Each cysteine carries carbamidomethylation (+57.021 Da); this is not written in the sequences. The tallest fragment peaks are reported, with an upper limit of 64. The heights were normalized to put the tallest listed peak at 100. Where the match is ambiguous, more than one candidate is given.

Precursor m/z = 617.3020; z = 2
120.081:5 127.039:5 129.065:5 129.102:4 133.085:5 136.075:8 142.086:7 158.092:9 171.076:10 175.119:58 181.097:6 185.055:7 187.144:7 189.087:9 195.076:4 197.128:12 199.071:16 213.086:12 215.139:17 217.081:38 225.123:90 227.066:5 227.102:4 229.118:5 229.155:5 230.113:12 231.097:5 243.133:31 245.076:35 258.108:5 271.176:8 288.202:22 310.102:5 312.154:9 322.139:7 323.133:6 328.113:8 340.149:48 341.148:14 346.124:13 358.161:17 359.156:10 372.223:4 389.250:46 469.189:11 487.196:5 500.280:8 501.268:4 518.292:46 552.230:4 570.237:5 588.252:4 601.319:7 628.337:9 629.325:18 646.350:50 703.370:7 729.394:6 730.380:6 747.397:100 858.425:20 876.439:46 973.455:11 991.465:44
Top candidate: [Formyl]-LTDETQETLR (low) or [Formyl]-ITDETQETLR (low)
These differ only by I and L, which have the same mass.
Matched peaks (first sequence): b1 142.09 | y1-NH3 158.09 | y1 175.12 | internal TD-CO 189.09 | internal TD-H2O 199.07 | internal ET-H2O 213.09 | a2 215.14 | internal TD 217.08 | b2-H2O 225.12 | internal DE-H2O 227.07 | internal TQ 230.11 | internal ET 231.10 | b2 243.13 | internal DE 245.08 | internal QE 258.11 | y2-NH3 271.18 | y2 288.20 | internal TDE-H2O 328.11 | b3-H2O 340.15 | internal TDE 346.12 | b3 358.16 | internal ETQ 359.16 | y3-NH3 372.22 | y3 389.25 | b4-H2O 469.19 | y4-H2O 500.28 | y4-NH3 501.27 | y4 518.29 | b5-H2O 570.24 | b5 588.25 | y5-H2O 628.34 | y5-NH3 629.33 | y5 646.35 | y6-H2O 729.39 | y6 747.40 | y7-H2O 858.43 | y7 876.44 | y8-H2O 973.46 | y8 991.47

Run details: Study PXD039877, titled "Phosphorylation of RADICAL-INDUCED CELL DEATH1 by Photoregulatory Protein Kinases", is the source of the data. Sample organism: Arabidopsis thaliana. The sample: material: recombinant GST-RCD1 protein; treatment: in vitro kinase assay with GST-PPK3; extract: TiO2 phosphopeptide enrichment. Enzyme: trypsin. Acquired on Q Exactive HF with HCD.